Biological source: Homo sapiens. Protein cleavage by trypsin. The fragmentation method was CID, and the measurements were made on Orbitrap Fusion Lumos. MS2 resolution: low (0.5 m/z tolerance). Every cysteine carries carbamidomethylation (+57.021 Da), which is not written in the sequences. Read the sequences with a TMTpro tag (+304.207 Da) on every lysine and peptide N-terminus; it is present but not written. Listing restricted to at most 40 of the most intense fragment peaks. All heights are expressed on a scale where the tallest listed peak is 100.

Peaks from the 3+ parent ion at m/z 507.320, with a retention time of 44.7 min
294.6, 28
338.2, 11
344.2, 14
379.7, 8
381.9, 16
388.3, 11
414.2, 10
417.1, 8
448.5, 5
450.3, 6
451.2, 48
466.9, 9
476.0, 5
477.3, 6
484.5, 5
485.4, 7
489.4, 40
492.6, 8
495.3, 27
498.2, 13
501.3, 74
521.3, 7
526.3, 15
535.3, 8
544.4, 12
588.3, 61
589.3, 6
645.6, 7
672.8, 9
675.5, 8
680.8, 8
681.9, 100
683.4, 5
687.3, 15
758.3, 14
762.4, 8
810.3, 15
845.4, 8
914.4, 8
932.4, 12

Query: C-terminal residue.
K = lysine.

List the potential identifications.
LAVVASSHK (0.99)

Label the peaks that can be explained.
501.3 is p-H2O+++, 588.3 is y2 or b3, 451.2 is y1, 489.4 is b2, 294.6 is y2++ or b3++, 381.9 is y4++, 687.3 is b4, 526.3 is b8-H2O++, 344.2 is b4++, 758.3 is b5, 932.4 is y6 or b7, 338.2 is y3++, 414.2 is b6-H2O++, 466.9 is y6++ or b7++, 379.7 is b5++, 762.4 is y4, 914.4 is y6-H2O or b7-H2O, 417.1 is y5++, 535.3 is b8++, 845.4 is b6

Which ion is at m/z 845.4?
m/z 845.4 is due to b6, that is, the first 6 residues (LAVVAS), charge 1+.

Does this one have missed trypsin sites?
The peptide contains none.

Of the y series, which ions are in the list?
y1, y3, y4 and y5.